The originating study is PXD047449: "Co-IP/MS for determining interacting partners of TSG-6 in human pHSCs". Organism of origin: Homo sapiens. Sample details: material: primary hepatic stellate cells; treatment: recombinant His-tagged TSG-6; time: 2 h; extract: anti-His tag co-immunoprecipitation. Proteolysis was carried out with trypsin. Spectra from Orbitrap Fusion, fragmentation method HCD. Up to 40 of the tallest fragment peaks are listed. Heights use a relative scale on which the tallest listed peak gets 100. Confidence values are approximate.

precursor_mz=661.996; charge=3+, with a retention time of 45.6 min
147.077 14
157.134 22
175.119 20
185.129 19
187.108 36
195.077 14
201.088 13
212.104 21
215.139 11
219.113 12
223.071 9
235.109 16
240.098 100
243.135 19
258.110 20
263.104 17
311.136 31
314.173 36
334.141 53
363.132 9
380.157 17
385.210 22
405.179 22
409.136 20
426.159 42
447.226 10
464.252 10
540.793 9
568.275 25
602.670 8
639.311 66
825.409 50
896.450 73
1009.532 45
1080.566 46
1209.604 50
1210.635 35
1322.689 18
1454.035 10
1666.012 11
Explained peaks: 157.13 is int AL-CO, 175.12 is y1, 185.13 is int AL, 201.09 is int EA, 215.14 is int LE-CO, 219.11 is int FA, 235.11 is int DF-CO, 240.10 is b2-H2O, 243.14 is int LE, 258.11 is b2, 263.10 is int DF, 311.14 is b3-H2O, 314.17 is int ALE, 334.14 is int ADF, 385.21 is int ALEA, 405.18 is int ADFA, 426.16 is b4-H2O, 447.23 is int DFAL, 540.79 is y9++, 568.28 is y4, 639.31 is y5, 825.41 is y6, 896.45 is y7, 1009.53 is y8, 1080.57 is y9, 1209.60 is y10, 1322.69 is y11
Sequence: EQADFALEALAK[Carboxymethyl]ATYER
Certainty: 35%
Alternatives: EQADFAIEALAK[Carboxymethyl]ATYER 35%; something else 30%
Precursor neutral mass: 1982.966 Da